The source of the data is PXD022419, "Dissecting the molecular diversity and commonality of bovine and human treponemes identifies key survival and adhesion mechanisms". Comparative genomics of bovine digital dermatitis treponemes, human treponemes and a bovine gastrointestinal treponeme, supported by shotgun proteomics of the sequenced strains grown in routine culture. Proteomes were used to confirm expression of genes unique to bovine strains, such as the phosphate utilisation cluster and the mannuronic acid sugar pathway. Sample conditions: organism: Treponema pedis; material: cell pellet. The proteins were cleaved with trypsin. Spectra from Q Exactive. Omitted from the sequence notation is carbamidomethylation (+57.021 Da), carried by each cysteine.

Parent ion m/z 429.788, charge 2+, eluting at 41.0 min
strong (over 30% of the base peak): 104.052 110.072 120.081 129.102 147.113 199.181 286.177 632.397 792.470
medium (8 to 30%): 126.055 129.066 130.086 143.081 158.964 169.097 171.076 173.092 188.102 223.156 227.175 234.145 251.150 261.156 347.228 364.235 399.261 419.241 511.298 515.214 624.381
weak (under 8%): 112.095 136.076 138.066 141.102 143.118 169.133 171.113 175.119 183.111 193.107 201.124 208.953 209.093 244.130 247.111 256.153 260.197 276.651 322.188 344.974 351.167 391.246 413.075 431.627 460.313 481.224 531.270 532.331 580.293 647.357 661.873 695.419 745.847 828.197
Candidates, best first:
  LITALISK, 0.50
  IITALISK, 0.50
Mass alone cannot separate the I and L versions.
Peak labels (best match):
147.113,y1
234.145,y2
347.228,y3
460.313,y4
632.397,y6
227.175,b2
399.261,b4
129.102,y1-18
130.086,y1-17
364.235,y7-18^2
199.181,a2
286.177,ITA internal
Probably co-isolated: NTPVHM(+15.99)VMPALHLNK [z=4] - y2 261.156, y4 511.298, y5 624.381, y6 695.419, y7 792.470